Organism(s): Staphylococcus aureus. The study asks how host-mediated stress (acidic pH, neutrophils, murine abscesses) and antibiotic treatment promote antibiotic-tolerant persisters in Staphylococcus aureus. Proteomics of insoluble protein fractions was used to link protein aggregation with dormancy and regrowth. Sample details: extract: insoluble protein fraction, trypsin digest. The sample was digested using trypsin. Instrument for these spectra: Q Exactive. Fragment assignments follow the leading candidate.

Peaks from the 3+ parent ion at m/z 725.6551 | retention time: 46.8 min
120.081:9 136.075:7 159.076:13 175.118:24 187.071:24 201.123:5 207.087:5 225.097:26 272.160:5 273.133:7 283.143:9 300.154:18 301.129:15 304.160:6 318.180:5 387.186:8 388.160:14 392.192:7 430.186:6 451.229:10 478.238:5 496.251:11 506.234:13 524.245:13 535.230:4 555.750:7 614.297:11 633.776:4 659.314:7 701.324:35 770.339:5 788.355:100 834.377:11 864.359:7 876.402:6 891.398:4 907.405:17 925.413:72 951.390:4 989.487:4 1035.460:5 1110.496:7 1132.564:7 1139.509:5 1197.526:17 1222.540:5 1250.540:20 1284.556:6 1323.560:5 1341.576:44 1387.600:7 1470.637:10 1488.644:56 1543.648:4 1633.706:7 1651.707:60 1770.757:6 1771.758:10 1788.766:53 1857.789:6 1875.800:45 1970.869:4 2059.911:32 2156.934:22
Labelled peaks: {"788.355": "y_6", "925.413": "y_7", "1651.707": "y_14", "1488.644": "y_13", "1788.766": "y_15", "1875.800": "y_16", "1341.576": "y_12", "701.324": "y_5", "2059.911": "y_18", "225.097": "SH internal", "175.118": "y_1", "187.071": "b_2", "1250.540": "b_12", "300.154": "b_3", "1197.526": "y_10", "907.405": "y_7-H2O", "301.129": "HY internal", "388.160": "SHY internal", "506.234": "b_5-H2O", "524.245": "b_5", "159.076": "a_2", "834.377": "b_7", "614.297": "y_4", "496.251": "a_5", "1470.637": "y_13-H2O", "451.229": "y_3", "1771.758": "y_15-H2O M+1", "120.081": "Imm-F", "387.186": "b_4", "1110.496": "y_9", "136.075": "Imm-Y", "273.133": "HY-CO internal", "1387.600": "b_13", "1633.706": "y_14-H2O", "555.750": "y_9^2+", "1857.789": "y_16-H2O", "1284.556": "y_11", "304.160": "y_2", "1770.757": "y_15-H2O", "1035.460": "y_8-H2O", "1222.540": "a_12", "201.123": "LS internal", "1323.560": "y_12-H2O", "272.160": "a_3", "770.339": "y_6-H2O", "207.087": "SH-H2O internal", "891.398": "b_8", "1543.648": "b_15-H2O", "633.776": "y_11-H2O^2+", "1970.869": "y_17-H2O", "535.230": "SHYF internal"}
Call: DALSHYFGSSGQHSSYFER 0.99
Formula: C96H131N27O32
Precursor mass error: -0.9 ppm
Share of listed intensity explained: 91%
Cleavages seen: 17 of 18
Source protein: Signal transduction protein TRAP (traP, Q7A2Q4)
Organism: Staphylococcus aureus
Measured neutral mass: 2173.943 Da